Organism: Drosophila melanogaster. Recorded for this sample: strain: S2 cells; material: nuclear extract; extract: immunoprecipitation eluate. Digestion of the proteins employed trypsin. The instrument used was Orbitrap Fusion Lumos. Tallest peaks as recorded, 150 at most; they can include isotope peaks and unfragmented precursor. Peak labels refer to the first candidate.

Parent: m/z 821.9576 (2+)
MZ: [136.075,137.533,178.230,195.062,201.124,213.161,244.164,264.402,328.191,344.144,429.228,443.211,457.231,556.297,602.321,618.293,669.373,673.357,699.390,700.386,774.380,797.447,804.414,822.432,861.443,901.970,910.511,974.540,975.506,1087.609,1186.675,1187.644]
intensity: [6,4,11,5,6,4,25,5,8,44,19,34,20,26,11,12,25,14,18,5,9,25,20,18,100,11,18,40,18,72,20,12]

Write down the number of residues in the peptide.
Number of residues: 15.

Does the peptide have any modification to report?
Yes, the peptide carries oxidation on M11.

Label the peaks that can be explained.
| m/z | ion |
|---|---|
| 244.164 | y2 +PK |
| 804.414 | y7 |
| 861.443 | y8 +G |
| 974.540 | y9 +L |
| 1087.609 | y10 +L |
| 1186.675 | y11 +V |
| 344.144 | b3 +IDD |
| 457.231 | b4 +I |
| 556.297 | b5 +V |
| 669.373 | b6 +L |
| 910.511 | b9 +LGA |
| 797.447 | y8-CH4SO |
| 699.390 | y13-NH3++ |
| 201.124 | a2 |
| 429.228 | a4 |
| 443.211 | internal-DDIV |

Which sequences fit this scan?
{"IDDIVLLGATM[Oxidation]QIPK": "99%"}